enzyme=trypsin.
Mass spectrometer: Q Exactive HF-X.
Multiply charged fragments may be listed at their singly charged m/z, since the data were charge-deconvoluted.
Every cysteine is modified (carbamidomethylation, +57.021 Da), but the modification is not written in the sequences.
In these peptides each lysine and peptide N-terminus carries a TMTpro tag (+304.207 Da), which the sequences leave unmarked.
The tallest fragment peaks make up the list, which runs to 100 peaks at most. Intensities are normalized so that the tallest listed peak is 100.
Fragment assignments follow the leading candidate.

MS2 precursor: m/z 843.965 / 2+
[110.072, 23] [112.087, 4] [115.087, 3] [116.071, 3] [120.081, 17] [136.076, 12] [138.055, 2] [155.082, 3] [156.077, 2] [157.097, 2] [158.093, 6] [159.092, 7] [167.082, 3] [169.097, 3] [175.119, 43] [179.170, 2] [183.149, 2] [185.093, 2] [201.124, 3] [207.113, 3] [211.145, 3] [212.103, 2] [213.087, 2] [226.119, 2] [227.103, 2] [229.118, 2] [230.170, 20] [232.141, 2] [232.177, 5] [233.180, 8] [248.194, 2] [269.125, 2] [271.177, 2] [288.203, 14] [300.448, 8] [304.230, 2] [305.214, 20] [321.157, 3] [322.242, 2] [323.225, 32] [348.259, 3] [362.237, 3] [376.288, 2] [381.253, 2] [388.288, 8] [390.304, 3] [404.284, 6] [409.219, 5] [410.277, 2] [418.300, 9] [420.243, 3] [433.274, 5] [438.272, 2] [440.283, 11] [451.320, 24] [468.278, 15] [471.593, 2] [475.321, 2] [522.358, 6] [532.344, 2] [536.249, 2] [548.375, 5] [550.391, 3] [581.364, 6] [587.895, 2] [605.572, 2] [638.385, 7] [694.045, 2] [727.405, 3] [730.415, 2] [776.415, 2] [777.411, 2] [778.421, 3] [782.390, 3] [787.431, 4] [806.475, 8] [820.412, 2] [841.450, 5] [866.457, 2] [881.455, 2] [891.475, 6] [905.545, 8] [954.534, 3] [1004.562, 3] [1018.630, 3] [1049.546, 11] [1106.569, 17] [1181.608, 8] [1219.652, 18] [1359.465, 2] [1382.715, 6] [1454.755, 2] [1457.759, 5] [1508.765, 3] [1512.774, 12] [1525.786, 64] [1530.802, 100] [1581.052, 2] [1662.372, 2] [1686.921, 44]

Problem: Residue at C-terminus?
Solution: Arginine (R)

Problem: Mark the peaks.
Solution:
  175.119 y1
  409.219 y3
  782.390 y6
  881.455 y7
  1049.546 y9
  1106.569 y10
  1219.652 y11
  468.278 b1
  581.364 b2
  638.385 b3
  806.475 b5
  905.545 b6
  1018.630 b7
  158.093 y1-17
  321.157 y2-17
  440.283 a1
  1686.921 precursor
  226.119 internal GPA
  381.253 internal PAVL
  112.087 imm R-17
  136.076 imm Y
  305.214 intact tag

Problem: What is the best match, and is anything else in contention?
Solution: YLGPAVLMQ[Deamidated]AYR - 95%

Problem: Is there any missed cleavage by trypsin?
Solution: No missed cleavages.

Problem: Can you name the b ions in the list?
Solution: b1, b2, b3, b5, b6 and b7.

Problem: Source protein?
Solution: Succinate dehydrogenase [ubiquinone] iron-sulfur subunit, mitochondrial (SDHB, P21912), residues 206 to 217.